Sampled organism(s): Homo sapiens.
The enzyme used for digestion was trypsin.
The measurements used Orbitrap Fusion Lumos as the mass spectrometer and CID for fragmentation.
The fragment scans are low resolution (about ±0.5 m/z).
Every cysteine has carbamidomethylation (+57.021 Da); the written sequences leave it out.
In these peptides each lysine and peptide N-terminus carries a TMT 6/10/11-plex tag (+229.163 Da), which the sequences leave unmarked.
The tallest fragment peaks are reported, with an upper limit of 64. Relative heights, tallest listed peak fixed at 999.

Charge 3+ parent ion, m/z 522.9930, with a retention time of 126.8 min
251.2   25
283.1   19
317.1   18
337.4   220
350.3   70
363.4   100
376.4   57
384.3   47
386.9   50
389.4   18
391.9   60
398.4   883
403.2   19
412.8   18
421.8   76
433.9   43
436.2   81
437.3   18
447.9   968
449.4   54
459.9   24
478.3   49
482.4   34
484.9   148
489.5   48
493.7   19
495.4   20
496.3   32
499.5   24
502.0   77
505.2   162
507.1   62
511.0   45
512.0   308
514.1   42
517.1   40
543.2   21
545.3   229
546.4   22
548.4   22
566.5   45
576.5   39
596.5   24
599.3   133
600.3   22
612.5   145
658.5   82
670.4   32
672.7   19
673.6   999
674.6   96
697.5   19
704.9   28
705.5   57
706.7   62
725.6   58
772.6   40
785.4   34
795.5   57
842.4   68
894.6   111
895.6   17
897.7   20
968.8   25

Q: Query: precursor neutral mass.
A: Neutral mass = 3 × (m/z − 1.00728) = 1565.957 Da.

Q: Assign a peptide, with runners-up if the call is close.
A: SLDLHVPSLK, probability 0.99

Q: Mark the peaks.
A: y1 = 376.4; y2 = 489.5; y3 = 576.5; y4 = 673.6; y4++ = 337.4; y5 = 772.6; y5++ = 386.9; y7++ = 512.0; b3 = 545.3; b4 = 658.5; b5 = 795.5; b5++ = 398.4; b6 = 894.6; b6++ = 447.9; b7++ = 496.3; b9++ = 596.5; b3 isotope = 546.4; y4 isotope = 674.6; b6 isotope = 895.6